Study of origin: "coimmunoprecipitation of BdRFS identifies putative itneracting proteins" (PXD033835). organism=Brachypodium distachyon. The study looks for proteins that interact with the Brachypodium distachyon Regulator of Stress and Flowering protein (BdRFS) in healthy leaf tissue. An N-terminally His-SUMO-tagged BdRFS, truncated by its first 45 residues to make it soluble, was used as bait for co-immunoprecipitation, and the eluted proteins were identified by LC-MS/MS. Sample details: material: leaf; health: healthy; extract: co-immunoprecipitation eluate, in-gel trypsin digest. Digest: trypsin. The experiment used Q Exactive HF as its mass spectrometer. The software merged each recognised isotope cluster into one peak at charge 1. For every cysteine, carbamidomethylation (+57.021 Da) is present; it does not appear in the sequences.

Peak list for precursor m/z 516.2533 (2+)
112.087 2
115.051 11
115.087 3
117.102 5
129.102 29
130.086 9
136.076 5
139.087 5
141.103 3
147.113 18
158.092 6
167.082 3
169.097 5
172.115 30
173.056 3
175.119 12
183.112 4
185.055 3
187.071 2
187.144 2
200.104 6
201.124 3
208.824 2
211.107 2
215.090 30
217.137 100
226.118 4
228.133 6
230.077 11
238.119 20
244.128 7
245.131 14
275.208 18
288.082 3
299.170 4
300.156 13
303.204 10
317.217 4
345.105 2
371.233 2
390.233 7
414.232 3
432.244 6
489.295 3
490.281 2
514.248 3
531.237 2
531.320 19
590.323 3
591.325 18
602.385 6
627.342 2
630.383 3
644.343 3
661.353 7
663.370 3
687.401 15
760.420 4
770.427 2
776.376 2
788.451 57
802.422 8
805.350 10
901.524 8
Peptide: GGDDGVVEGVK [confident]
PTMs: none; Elemental formula: C42H70N12O18; Precursor error: -1.0 ppm; Intensity explained: 23%; Bond coverage: 8 of 10; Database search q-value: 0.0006; Protein match: Uncharacterized protein (LOC100827723, I1IQE0); Observed mass: 1030.492 Da; Order not fixed by the main ion series: G9-V10
Peak assignments: 129.102 is y1-H2O | 531.320 is y5 | 147.113 is y1 | 687.401 is y7 | 115.051 is b2 | 230.077 is b3 | 303.204 is y3 | 130.086 is y1-NH3 | 802.422 is y8 | 432.244 is y4 | 630.383 is y6 | 414.232 is y4-H2O | 345.105 is b4